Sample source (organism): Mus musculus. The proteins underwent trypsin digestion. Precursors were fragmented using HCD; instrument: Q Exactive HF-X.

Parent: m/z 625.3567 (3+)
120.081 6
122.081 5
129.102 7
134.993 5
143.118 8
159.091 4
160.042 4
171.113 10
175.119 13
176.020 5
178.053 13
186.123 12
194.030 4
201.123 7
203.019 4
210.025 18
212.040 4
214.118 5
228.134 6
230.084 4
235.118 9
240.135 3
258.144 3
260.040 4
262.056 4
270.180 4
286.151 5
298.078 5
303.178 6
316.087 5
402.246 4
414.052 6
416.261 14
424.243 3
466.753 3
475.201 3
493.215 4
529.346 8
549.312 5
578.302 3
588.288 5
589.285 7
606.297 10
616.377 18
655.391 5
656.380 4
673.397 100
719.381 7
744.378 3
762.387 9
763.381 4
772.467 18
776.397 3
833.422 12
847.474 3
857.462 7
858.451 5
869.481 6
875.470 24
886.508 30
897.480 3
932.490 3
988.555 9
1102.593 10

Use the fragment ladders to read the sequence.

The precursor ion (m/z 625.3567, charge 3+) has a neutral mass of 1873.048 Da.

y series read C-terminus first; origin at water plus a proton (19.018):
y1 175.119: +156.101 = R
y2 303.178: +128.059 = Q
y3 416.261: +113.083 = L/I
y4 529.346: +113.085 = L/I
y5 616.377: +87.031 = S
y6 673.397: +57.020 = G
y7 772.467: +99.070 = V
y8 886.508: +114.041 = N
From: last y ion; to: whole peptide (MH+); difference: 987.55 = an open gap

For the b series, read from the N-terminus and start from a proton (1.007):
b2 171.113: +170.106 = maybe A + V, or G + L/I; order not shown
b3 270.180: +99.067 = V
b(n) 762.387: +492.207 = an open gap
b(n) 875.470: +113.083 = L/I
b(n) 988.555: +113.085 = L/I
b(n) 1102.593: +114.038 = N

These singly charged ions give only part of the sequence: [170.106]V[492.207]LLNVGSLLQR. Each L may be isoleucine.

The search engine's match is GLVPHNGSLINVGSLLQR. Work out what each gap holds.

GL accounts for the 170.106 gap (calc. 170.106).
PHNGS accounts for the 492.207 gap (calc. 492.208).
Its calculated mass is 1873.053 Da, and the precursor gives 1873.048.

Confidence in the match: firm, 99%
Peaks accounted for: [(175.119, "y1"), (303.178, "y2"), (416.261, "y3"), (529.346, "y4"), (616.377, "y5"), (673.397, "y6"), (772.467, "y7"), (886.508, "y8"), (171.113, "b2"), (270.180, "b3"), (762.387, "b8"), (875.470, "b9"), (988.555, "b10"), (1102.593, "b11"), (286.151, "y2-NH3"), (655.391, "y6-H2O"), (869.481, "y8-NH3"), (744.378, "b8-H2O"), (857.462, "b9-H2O"), (858.451, "b9-NH3"), (143.118, "a2"), (847.474, "a9"), (186.123, "NV-CO internal"), (201.123, "SL internal"), (214.118, "NV internal"), (228.134, "IN internal"), (235.118, "PH internal"), (240.135, "GSL-H2O internal"), (258.144, "GSL internal"), (493.215, "PHNGS internal"), (606.297, "PHNGSL internal")]